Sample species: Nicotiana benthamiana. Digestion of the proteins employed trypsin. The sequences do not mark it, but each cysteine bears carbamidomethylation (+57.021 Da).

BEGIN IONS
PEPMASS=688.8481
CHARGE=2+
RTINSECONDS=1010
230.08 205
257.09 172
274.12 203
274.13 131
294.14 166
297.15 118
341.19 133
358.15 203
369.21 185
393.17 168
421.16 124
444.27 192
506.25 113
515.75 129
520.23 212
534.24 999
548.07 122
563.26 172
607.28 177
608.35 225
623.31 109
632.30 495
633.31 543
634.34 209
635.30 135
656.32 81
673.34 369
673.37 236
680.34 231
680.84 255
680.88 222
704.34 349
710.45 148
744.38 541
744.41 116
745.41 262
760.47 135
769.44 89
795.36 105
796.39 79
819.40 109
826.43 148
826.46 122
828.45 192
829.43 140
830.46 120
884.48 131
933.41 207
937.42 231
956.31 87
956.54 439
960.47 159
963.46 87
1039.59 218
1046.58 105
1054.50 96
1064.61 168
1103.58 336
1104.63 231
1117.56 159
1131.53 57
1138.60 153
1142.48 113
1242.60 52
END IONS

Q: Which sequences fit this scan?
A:
- LCM[+15.9949]LVANDPTVK [0.99]

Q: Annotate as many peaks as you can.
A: 534.24 b4; 633.31 b5; 744.38 y7; 632.30 y11^2; 956.54 y9; 673.34 y6; 704.34 b6; 1103.58 y10; 680.84 parent-17^2+i; 680.34 parent-17^2; 933.41 b8; 274.12 b2; 444.27 y4; 393.17 a3; 826.43 y8-17; 421.16 b3; 506.25 a4; 623.31 y11-18^2; 656.32 y6-17; 1131.53 b10